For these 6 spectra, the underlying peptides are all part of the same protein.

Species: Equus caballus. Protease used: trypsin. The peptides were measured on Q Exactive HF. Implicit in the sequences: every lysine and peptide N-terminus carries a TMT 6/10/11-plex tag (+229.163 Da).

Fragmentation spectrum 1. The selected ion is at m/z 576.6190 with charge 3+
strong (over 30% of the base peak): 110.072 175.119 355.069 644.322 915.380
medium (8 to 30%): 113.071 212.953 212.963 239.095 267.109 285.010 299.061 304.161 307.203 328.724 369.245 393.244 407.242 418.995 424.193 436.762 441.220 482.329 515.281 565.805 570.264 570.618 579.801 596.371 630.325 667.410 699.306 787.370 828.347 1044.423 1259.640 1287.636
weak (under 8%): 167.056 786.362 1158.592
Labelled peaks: 110.07 immonium H | 175.12 y1 | 267.11 int. EH | 304.16 y2 | 307.20 b3 2+ | 407.24 b5 2+ | 424.19 y3-NH3 | 441.22 y3 | 482.33 b2-NH3 | 515.28 b7 2+ | 570.26 y4 | 570.62 parent-H2O 3+ | 579.80 b8 2+ | 596.37 b3-NH3 | 644.32 b9 2+ | 667.41 b4-NH3 | 699.31 y5 | 828.35 y6 | 915.38 y7 | 1044.42 y8 | 1158.59 b8 | 1259.64 a9 | 1287.64 b9
Peptide matches:
#1 RLNAESEEEHER - 0.99

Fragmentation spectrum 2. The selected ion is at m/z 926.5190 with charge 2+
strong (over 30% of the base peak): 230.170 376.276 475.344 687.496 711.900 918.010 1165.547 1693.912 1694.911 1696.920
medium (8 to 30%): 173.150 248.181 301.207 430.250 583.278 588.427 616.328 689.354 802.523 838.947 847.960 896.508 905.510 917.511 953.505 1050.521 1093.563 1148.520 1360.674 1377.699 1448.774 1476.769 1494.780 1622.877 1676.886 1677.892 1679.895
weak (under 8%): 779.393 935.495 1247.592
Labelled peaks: 230.17 intact tag | 301.21 b1 | 376.28 y1 | 430.25 b2 | 475.34 y2 | 583.28 b7 2+ | 588.43 y3 | 616.33 b3 | 687.50 y4 | 689.35 b9 2+ | 711.90 y9 2+ | 779.39 b4 | 802.52 y5 | 917.51 parent-H2O 2+ | 918.01 parent-NH3 2+ | 935.50 b5 | 1050.52 b6 | 1148.52 b7-NH3 | 1165.55 b7 | 1247.59 b8-NH3 | 1360.67 b9-NH3 | 1377.70 b9 | 1448.77 a10 | 1476.77 b10
Peptide matches:
#1 AEWYRDDVLVK - 0.99

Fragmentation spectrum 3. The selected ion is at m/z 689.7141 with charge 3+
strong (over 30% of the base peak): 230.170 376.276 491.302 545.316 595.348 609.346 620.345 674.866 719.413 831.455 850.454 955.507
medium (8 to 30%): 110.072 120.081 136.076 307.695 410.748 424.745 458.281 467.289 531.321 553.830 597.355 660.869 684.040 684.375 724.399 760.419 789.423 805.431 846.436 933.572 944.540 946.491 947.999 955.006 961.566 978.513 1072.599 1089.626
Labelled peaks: 136.08 immonium Y | 230.17 intact tag | 307.70 b3 2+ | 376.28 y1 | 424.75 b5 2+ | 458.28 b2 | 491.30 y2 | 545.32 b7 2+ | 597.36 b3-NH3 | 609.35 b8 2+ | 620.35 y3 | 674.87 b9 2+ | 684.04 parent-NH3 3+ | 684.38 parent-NH3 3+ isotope | 719.41 y4 | 724.40 b10 2+ | 760.42 b4-NH3 | 805.43 y11 2+ | 831.46 b5-NH3 | 846.44 b12 2+ | 850.45 y5 | 933.57 a6 | 944.54 b6-NH3 | 961.57 b6 | 978.51 y6 | 1072.60 b7-NH3 | 1089.63 b7
Peptide matches:
#1 LDRYAIQQMVEDK - 0.99

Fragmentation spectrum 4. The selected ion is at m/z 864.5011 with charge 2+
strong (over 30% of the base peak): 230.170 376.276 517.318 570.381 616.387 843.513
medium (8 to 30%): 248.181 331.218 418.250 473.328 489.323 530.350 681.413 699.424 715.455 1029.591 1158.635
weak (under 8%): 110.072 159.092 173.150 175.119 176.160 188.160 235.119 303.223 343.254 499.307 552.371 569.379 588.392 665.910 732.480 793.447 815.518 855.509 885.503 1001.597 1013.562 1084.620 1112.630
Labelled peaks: 159.09 immonium W | 230.17 intact tag | 303.22 a1 | 331.22 b1 | 376.28 y1 | 418.25 b2 | 473.33 y2 | 489.32 a3 | 499.31 b3-H2O | 517.32 b3 | 552.37 y3-H2O | 570.38 y3 | 588.39 a4 | 616.39 b4 | 681.41 y4-H2O | 699.42 y4 | 715.46 b5 | 815.52 a6 | 843.51 b6 | 855.51 parent-H2O 2+ | 885.50 y5 | 1001.60 a7 | 1013.56 y6 | 1029.59 b7 | 1112.63 y7 | 1158.64 b8
Peptide matches:
#1 TSVVVQWEPPK - 0.99

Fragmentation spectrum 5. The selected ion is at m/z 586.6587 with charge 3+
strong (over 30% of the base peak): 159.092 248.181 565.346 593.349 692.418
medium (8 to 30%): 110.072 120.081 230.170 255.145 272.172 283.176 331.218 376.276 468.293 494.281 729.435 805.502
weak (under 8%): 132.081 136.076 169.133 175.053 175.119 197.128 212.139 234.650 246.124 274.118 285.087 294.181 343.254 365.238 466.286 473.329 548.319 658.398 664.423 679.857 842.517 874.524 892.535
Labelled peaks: 136.08 immonium Y | 159.09 immonium W | 169.13 int. PV-CO | 175.12 y1 | 197.13 int. PV | 230.17 intact tag | 234.65 y4 2+ | 246.12 int. SW-CO | 255.15 y2-NH3 | 272.17 y2 | 274.12 int. SW | 283.18 y5 2+ | 294.18 int. PPV | 331.22 b1 | 466.29 a2 | 468.29 y4 | 494.28 b2 | 548.32 y5-NH3 | 565.35 y5 | 593.35 b3 | 664.42 a4 | 692.42 b4 | 805.50 b5 | 874.52 b6-H2O | 892.54 b6
Peptide matches:
#1 TYVVLSWDPPVPR - 0.99

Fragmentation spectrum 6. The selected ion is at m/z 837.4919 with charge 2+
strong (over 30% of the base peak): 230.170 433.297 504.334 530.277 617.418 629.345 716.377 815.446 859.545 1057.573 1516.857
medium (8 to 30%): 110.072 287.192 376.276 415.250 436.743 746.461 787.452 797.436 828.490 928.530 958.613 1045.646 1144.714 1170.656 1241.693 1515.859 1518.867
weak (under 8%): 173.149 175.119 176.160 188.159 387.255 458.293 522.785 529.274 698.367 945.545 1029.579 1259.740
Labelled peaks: 230.17 intact tag | 287.19 b1 | 376.28 y1 | 387.26 a2 | 415.25 b2 | 433.30 y2 | 504.33 y3 | 530.28 b3 | 617.42 y4 | 629.35 b4 | 698.37 b5-H2O | 716.38 b5 | 746.46 y5 | 787.45 a6 | 797.44 b6-H2O | 815.45 b6 | 828.49 parent-H2O 2+ | 859.55 y6 | 928.53 b7 | 958.61 y7 | 1029.58 a8 | 1045.65 y8 | 1057.57 b8 | 1144.71 y9 | 1170.66 b9 | 1241.69 b10 | 1259.74 y10
Peptide matches:
#1 GQDVSVLEIAGK - 0.99

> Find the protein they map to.
Myomesin 2 (MYOM2, F7AS17).

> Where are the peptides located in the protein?
RLNAESEEEHER (74-85), LDRYAIQQMVEDK (126-138), AEWYRDDVLVK (314-324), TYVVLSWDPPVPR (525-537), TSVVVQWEPPK (626-636), GQDVSVLEIAGK (1207-1218).

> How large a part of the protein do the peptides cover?
Coverage: 72 of 1488 residues, 5%.